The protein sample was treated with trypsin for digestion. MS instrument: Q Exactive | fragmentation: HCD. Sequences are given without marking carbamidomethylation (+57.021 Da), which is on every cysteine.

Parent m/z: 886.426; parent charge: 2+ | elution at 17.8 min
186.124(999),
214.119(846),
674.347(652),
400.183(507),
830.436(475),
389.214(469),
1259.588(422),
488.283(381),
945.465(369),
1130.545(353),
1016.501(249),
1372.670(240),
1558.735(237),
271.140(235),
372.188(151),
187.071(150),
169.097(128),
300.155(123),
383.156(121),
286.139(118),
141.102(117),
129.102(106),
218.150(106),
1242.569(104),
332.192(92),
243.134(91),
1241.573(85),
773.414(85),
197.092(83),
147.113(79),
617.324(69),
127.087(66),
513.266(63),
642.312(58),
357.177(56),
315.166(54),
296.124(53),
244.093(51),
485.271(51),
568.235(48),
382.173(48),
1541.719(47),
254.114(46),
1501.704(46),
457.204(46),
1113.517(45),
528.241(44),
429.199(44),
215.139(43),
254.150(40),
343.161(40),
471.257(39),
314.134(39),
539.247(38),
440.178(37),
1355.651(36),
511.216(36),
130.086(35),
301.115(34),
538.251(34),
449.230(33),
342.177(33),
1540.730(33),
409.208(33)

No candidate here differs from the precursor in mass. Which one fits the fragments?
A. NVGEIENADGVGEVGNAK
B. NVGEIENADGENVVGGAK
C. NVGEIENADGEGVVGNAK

(A)

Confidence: almost certain, 99%
Peaks accounted for: 129.102 y1-H2O; 130.086 y1-NH3; 147.113 y1; 186.124 a2; 187.071 GE internal; 197.092 b2-NH3; 214.119 b2; 215.139 EI-CO internal; 218.150 y2; 243.134 EI internal; 244.093 EN internal; 254.114 b3-NH3; 271.140 b3; 286.139 VGE internal; 300.155 GEI internal; 301.115 NAD internal; 315.166 y3-NH3; 332.192 y3; 342.177 VGNA internal; 343.161 ADGV internal; 357.177 IEN internal; 372.188 y4-NH3; 382.173 b4-H2O; 383.156 b4-NH3; 389.214 y4; 400.183 b4; 429.199 GEIE internal; 471.257 y5-NH3; 485.271 a5; 488.283 y5; 513.266 b5; 617.324 y6; 642.312 b6; 674.347 y7; 773.414 y8; 830.436 y9; 945.465 y10; 1016.501 y11; 1113.517 y12-NH3; 1130.545 y12; 1241.573 y13-H2O; 1242.569 y13-NH3; 1259.588 y13; 1355.651 y14-NH3; 1372.670 y14; 1501.704 y15; 1540.730 y16-H2O; 1541.719 y16-NH3; 1558.735 y16